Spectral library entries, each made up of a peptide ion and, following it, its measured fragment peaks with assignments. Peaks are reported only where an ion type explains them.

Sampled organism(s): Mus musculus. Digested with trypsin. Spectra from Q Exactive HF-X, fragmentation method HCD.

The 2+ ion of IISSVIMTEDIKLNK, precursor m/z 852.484
129.102	100	y1-H2O
147.112	24	y1
199.180	89	a2
227.175	52	b2
256.129	23	internal SSV-H2O
261.156	14	y2
274.138	15	internal SSV
314.207	15	b3
383.228	31	b4-H2O
387.223	31	internal ISSV
472.310	13	a5
482.298	31	b5-H2O
500.312	30	b5
502.334	24	y4
615.423	19	y5
739.397	16	y13 2+
859.479	15	y7
960.537	38	y8
1091.575	67	y9
1204.660	72	y10
1477.797	36	y13
Confidence: almost certain

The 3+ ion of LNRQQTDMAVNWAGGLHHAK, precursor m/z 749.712
159.092	59	W immonium
214.119	11	internal VN
355.208	23	y3
360.202	18	y7 2+
372.169	12	internal NWA
428.717	17	b7 2+
488.759	13	y9 2+
492.265	26	y4
521.243	17	b9-NH3 2+
529.758	29	b9 2+
545.783	12	y10 2+
640.348	13	b5
662.370	10	y6
719.396	99	y7
729.351	15	b12 2+
744.032	24	precursor-NH3 3+
790.430	100	y8
856.429	48	b7
976.511	46	y9
987.476	21	b8
1030.512	15	a9
1058.507	88	b9
1073.517	20	y10-NH3
1090.549	57	y10
1157.579	41	b10
1271.619	53	b11
Confidence: almost certain

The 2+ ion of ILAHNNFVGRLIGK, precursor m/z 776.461
110.072	49	H immonium
120.081	22	F immonium
129.102	100	y1-H2O
130.086	24	y1-NH3
147.112	32	y1
199.180	27	a2
204.135	19	y2
227.174	23	b2
561.807	20	b10 2+
618.350	33	b11 2+
627.857	83	y11 2+
643.421	27	y6
654.861	20	y12-NH3 2+
663.377	73	y12 2+
674.892	33	b12 2+
719.921	19	y13 2+
767.940	44	precursor-NH3 2+
889.559	16	y8
1003.591	31	y9
1117.652	81	y10
Confidence: almost certain